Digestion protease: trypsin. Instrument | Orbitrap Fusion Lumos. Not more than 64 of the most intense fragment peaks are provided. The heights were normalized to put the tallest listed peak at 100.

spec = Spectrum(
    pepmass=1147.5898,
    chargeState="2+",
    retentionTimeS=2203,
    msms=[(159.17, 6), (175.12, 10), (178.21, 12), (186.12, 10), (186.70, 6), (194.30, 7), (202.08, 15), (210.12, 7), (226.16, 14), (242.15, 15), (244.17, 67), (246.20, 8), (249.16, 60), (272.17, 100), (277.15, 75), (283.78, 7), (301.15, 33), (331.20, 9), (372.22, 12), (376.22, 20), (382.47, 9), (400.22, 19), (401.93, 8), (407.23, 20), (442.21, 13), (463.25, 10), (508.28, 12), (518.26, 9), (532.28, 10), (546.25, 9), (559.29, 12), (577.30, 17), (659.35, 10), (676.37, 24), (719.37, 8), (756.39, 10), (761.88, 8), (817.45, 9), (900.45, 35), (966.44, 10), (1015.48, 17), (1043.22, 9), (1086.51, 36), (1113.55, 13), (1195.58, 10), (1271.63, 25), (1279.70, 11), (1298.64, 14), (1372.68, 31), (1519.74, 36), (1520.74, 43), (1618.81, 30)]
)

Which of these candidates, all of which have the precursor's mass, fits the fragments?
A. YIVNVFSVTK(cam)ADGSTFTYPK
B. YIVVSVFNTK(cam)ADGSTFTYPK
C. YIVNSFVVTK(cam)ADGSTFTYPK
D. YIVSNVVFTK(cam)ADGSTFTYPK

Select D (YIVSNVVFTK(cam)ADGSTFTYPK).

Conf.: 90%
Peak identities: 277.15 [b2] | 244.17 [y2] | 249.16 [a2] | 1520.74 [y13 M+1] | 1086.51 [y10] | 1519.74 [y13] | 900.45 [y8] | 301.15 [internal VSN] | 1372.68 [y12] | 1618.81 [y14] | 1271.63 [y11] | 676.37 [b6] | 376.22 [b3] | 407.23 [y3] | 400.22 [internal VSNV] | 577.30 [b5] | 1015.48 [y9] | 202.08 [internal SN] | 226.16 [y2-18] | 508.28 [y4] | 559.29 [b5-18] | 1279.70 [b11] | 659.35 [b6-17] | 756.39 [y6] | 463.25 [b4]